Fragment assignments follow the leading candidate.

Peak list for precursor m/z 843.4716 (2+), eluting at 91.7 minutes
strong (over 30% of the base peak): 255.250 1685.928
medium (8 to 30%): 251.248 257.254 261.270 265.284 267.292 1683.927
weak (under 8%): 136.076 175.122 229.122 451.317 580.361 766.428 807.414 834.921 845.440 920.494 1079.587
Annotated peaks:
y1 +K[TMTpro]: 451.317
y2 +E: 580.361
y3 +W: 766.428
y6 +AEI: 1079.587
b5: 807.414
b6 +I: 920.494
p: 1685.928
Best match: [TMTpro]-SQSAEIWEK[TMTpro] (90%)
Modifications: a TMTpro tag on the N-terminus and a TMTpro tag on K9; Calculated mass: 1684.9281 Da; Mass error: +0.3 ppm; Explained intensity: 38%; Cleavages seen: 5 of 8; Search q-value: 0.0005; Observed mass: 1684.929 Da

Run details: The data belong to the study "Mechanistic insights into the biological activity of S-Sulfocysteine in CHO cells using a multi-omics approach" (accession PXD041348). The sample derives from Cricetulus griseus. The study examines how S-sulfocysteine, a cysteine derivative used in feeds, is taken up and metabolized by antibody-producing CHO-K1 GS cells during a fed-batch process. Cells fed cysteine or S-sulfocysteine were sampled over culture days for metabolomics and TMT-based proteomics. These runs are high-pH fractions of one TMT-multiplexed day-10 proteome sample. Experimental condition: run type: fraction series; strain: CHO-K1 GS; material: cells; extract: tryptic peptides, high pH reversed-phase fraction; fraction: fraction 2. The proteins had been digested by trypsin. Data were collected on timsTOF Pro.